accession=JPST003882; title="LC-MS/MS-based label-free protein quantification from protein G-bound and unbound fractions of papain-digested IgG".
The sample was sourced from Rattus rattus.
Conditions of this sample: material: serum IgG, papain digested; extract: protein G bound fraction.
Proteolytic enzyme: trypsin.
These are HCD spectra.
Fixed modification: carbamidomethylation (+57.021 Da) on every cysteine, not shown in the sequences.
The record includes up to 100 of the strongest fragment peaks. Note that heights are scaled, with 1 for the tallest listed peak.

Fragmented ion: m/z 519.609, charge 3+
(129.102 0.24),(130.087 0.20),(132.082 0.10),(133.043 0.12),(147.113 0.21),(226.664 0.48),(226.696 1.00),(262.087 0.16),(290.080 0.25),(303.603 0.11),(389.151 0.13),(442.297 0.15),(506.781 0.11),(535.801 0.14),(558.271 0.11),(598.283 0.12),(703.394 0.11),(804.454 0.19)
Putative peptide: CEVVHKTSSSPVVK
Assignment confidence: 90%
Mods: only the fixed ones
Chemical formula: C66H113N19O22S
Monoisotopic mass: 1555.8028 Da
Share of listed intensity explained: 51%
Backbone bonds with an ion: 6 of 13
Neutral mass: 1555.805 Da
Ions assigned: 129.102 is y1-H2O; 130.087 is y1-NH3; 133.043 is a1; 147.113 is y1; 262.087 is a2; 290.080 is b2; 389.151 is b3; 442.297 is y4; 558.271 is b10++; 598.283 is b11-NH3++; 703.394 is y7; 804.454 is y8